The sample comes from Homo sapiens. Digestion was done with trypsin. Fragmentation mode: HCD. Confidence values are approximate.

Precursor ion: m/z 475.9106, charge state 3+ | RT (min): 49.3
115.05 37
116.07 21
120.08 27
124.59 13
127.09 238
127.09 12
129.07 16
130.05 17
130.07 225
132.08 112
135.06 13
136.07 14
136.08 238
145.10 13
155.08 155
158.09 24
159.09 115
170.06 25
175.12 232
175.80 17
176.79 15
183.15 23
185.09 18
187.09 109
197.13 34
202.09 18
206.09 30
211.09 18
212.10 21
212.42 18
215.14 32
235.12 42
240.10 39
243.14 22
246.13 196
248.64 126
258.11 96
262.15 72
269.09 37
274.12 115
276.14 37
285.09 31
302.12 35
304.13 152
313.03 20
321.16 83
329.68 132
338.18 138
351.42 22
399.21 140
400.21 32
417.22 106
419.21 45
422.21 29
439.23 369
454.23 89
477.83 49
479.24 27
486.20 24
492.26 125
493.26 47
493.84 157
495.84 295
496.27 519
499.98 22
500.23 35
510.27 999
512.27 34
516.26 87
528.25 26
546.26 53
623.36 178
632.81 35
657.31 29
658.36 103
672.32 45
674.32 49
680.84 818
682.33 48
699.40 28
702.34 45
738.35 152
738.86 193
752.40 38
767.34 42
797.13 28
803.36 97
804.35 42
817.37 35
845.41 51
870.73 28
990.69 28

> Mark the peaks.
175.12: y(1)
338.18: y(2)
439.23: y(3)
510.27: y(4)
623.36: y(5)
752.40: y(6)
546.26: b(4)
674.32: b(5)
803.36: b(6)
158.09: y(1)-NH3
321.16: y(2)-NH3
422.21: y(3)-NH3
492.26: y(4)-H2O
399.21: b(3)-H2O
400.21: b(3)-NH3
657.31: b(5)-NH3
136.08: imm Y

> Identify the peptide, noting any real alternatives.
M[Oxidation]RLEQEIATYR
Reliability: 90%

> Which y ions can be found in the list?
y1, y2, y3, y4, y5 and y6.

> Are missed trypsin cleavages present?
1: after R2.

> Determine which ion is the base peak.
The peak at m/z 510.27 is assigned to y(4), which represents the last 4 residues (ATYR), charge 1+.